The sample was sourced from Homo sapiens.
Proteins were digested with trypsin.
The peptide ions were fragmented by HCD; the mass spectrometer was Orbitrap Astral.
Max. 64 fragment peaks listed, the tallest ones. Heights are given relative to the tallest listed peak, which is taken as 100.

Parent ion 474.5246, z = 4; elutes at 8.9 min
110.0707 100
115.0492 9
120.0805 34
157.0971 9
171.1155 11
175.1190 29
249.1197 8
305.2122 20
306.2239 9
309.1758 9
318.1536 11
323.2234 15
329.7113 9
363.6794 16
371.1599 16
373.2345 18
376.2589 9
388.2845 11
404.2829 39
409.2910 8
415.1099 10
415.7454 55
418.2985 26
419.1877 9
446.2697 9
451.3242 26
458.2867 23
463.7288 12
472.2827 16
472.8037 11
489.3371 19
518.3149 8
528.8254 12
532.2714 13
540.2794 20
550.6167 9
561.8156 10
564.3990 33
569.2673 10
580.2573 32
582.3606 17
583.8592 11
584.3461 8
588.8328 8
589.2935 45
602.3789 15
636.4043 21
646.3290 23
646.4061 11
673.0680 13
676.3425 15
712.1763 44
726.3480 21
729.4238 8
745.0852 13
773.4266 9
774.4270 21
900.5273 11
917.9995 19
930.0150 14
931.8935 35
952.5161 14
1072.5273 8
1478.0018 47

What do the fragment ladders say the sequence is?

The 4+ precursor ion, m/z 474.5246, has neutral mass 1894.069 Da.

We read the y series from the C-terminus, starting from water plus a proton (19.018):
y1 175.1190: +156.1012 = R
y3 419.1877: +244.0687 = a gap, perhaps D + E, or M(+15.99) + P
y4 532.2714: +113.0837 = L/I
y5 589.2935: +57.0221 = G
y6 726.3480: +137.0545 = H
y8 952.5161: +226.1681 = a mass that would fit L/I + L/I
Step from the last y ion to MH+: 942.56 = unidentified residues

b series, reading in from the N-terminus, initial value a proton (1.007):
b1 418.2985: +417.2912 = L/I with the terminal +304.21
b2 489.3371: +71.0386 = A
b3 636.4043: +147.0672 = F

Given the precursor mass, the b ion at 636.4043 and the y ion at 952.5161 break bonds that are 307.16 apart: unidentified residues

Reading, N- to C-terminus: [TMTpro]-LAF[307.16][226.1681]HGL[244.0687]R (unresolved stretches are given as masses). Mass does not tell L from I, so L stands for either.

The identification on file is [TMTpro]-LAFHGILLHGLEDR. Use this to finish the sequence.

307.16 Da is HGI, whose residues add up to 307.164.
226.1681 Da is LL, whose residues add up to 226.168.
244.0687 Da is ED, whose residues add up to 244.070.
Calculated mass 1894.075 Da; observed 1894.069 Da.

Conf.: 99%
Matched peaks: 110.0707: imm(H), 120.0805: imm(F), 175.1190: y(1), 305.2122: cleaved tag, 363.6794: y(6)^2, 415.7454: b(5)^2, 418.2985: b(1), 419.1877: y(3), 472.2827: b(6)^2, 489.3371: b(2), 528.8254: b(7)^2, 532.2714: y(4), 561.8156: y(10)^2, 589.2935: y(5), 636.4043: b(3), 726.3480: y(6), 952.5161: y(8)